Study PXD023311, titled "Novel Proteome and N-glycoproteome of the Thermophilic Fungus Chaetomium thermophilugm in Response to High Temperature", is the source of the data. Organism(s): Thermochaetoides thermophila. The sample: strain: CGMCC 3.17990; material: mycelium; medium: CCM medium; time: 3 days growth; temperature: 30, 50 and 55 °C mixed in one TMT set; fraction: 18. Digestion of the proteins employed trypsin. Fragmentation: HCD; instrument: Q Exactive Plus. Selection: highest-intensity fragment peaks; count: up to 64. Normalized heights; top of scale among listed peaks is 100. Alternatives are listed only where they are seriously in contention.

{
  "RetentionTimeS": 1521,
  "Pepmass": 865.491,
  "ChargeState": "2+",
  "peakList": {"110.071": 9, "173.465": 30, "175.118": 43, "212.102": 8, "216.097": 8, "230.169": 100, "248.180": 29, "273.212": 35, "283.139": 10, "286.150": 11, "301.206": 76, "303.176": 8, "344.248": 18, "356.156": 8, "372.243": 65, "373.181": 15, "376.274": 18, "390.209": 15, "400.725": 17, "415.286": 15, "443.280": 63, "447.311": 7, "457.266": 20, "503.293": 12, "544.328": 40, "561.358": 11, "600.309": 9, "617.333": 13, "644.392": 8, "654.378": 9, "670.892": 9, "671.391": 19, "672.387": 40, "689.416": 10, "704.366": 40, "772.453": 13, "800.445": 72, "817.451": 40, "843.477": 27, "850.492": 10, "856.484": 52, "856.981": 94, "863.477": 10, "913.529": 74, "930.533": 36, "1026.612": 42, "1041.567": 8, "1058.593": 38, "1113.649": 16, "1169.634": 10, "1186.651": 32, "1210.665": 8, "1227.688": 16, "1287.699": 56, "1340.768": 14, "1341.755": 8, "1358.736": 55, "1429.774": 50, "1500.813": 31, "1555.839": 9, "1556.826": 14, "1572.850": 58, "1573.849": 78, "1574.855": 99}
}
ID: [TMT6plex]-AAATQQLLSNLSQR
Confidence: 0.99
Also possible: none in contention
Modifications: a TMT 6/10/11-plex tag on the N-terminus
Elemental formula: C70[13C]4H129N22[15N]O24
Monoisotopic mass: 1728.9685 Da
Share of listed intensity explained: 71%
Cleavages seen: 13 of 13
Protein: 26S proteasome regulatory subunit RPN2 (CTHT_0018170, G0S2R3)
Position in protein: 1094-1107
Taxon: Chaetomium thermophilum
Precursor neutral mass: 1728.967 Da
Interpreted peaks: 175.118 y1, 216.097 internal SQ, 230.169 whole tag, 273.212 a1, 286.150 y2-NH3, 301.206 b1, 303.176 y2, 344.248 a2, 372.243 b2, 373.181 y3-NH3, 390.209 y3, 415.286 a3, 443.280 b3, 503.293 y4, 544.328 b4, 600.309 y5-NH3, 617.333 y5, 644.392 a5, 654.378 b5-H2O, 672.387 b5, 704.366 y6, 772.453 a6, 800.445 b6, 817.451 y7, 856.484 precursor-H2O(2+), 856.981 precursor-NH3(2+), 913.529 b7, 930.533 y8, 1026.612 b8, 1041.567 y9-NH3, 1058.593 y9, 1113.649 b9, 1169.634 y10-NH3, 1186.651 y10, 1210.665 b10-NH3, 1227.688 b10, 1287.699 y11, 1340.768 b11, 1358.736 y12, 1429.774 y13